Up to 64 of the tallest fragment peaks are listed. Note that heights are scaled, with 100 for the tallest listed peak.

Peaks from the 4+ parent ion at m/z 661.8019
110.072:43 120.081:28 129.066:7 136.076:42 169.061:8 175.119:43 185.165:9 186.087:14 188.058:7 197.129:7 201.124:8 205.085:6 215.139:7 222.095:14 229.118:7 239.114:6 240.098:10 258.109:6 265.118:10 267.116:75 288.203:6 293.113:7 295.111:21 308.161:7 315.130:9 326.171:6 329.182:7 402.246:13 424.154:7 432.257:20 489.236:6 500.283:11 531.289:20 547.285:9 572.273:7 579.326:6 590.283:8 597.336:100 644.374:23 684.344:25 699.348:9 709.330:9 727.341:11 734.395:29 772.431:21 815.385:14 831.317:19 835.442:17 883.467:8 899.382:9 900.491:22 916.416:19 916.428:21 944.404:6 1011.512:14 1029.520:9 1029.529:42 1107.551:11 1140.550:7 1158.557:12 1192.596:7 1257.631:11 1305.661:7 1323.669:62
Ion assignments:
mz,ion
110.072,imm. H
175.119,y1
120.081,imm. F
684.344,y6
916.428,y8
432.257,y4
916.416,a8
831.317,b7
815.385,y7
1011.512,y9-18
1158.557,y10
1257.631,y11
547.285,y5
315.130,internal-EGQ
1029.520,y9
1140.550,y10-18
944.404,b8
Call: FNSHAC(+57.02)NLEGQEVELTMHDGTVR (99%)
Monoisotopic mass: 2643.1806 Da | Precursor mass error: -0.8 ppm | Neutral mass: 2643.178 Da | Residues whose order the peaks leave open: F1-N7, E9-E12, G20-V22

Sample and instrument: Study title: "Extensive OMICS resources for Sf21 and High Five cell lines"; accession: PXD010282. Organisms in this study: Spodoptera frugiperda and Trichoplusia ni. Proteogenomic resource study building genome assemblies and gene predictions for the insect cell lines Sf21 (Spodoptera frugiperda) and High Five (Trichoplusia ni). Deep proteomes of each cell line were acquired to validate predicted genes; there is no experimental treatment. The sample: strain: Sf21; material: cells; extract: tryptic peptides, high pH reversed-phase prefractionated; method: MaxQuant Andromeda peak list, HCD FTMS. Protein cleavage by trypsin. Processing: isotope clusters collapsed and converted to charge 1; other peaks left as measured.